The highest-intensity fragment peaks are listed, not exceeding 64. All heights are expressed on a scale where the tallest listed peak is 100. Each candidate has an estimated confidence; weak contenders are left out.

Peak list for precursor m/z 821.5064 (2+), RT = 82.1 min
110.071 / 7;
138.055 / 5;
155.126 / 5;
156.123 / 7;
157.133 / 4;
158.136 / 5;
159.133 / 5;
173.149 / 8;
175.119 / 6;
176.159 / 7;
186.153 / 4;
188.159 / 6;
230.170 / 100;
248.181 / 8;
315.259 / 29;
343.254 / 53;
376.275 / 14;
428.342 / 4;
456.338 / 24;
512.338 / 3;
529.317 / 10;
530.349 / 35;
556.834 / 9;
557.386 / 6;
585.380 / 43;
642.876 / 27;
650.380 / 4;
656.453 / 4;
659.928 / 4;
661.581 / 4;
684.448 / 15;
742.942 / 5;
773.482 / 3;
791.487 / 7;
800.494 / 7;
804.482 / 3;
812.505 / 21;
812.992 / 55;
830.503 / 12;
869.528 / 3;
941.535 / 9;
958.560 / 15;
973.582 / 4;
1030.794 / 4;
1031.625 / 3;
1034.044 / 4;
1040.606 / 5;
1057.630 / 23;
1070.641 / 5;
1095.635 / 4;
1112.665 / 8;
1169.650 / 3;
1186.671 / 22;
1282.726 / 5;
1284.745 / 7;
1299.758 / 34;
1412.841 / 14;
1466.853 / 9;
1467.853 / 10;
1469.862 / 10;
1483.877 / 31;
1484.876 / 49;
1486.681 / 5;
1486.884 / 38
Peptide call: [TMT6plex]-LLEVQGSRPGK[TMT6plex] (confidence 99%)
Modified residues: a TMT 6/10/11-plex tag on the N-terminus and a TMT 6/10/11-plex tag on K11; Formula: C67[13C]8H130N18[15N]2O20; Calculated mass: 1640.9979 Da; Error: +0.2 ppm; Share of listed intensity explained: 64%; Cleavages seen: 8 of 10; Organism: Mus musculus
Identified fragments: y1 376.28, y3 530.35, y5 773.48, y6 830.50, y7 958.56, y8 1057.63, y8^2 529.32, y9 1186.67, y10 1299.76, y10^2 650.38, b1 343.25, b2 456.34, b3 585.38, b4 684.45, b5 812.51, b6 869.53, b8 1112.67, b8^2 556.83, y3-18 512.34, y7-17 941.54, y8-17 1040.61, y9-17 1169.65, y10-17 1282.73, b8-17 1095.64, a1 315.26, a2 428.34, a3 557.39, a4 656.45, prec-17^2 812.99, cleaved tag 230.17

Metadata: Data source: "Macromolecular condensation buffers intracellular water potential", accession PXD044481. The material is from Mus musculus. The sample: material: primary lung fibroblasts; tmt channels: control, hypoosmotic, hyperosmotic, low temperature, high temperature (duplicates) mixed in one run. Digestion protease: trypsin. The peptide ions were fragmented by HCD; the mass spectrometer was Q Exactive.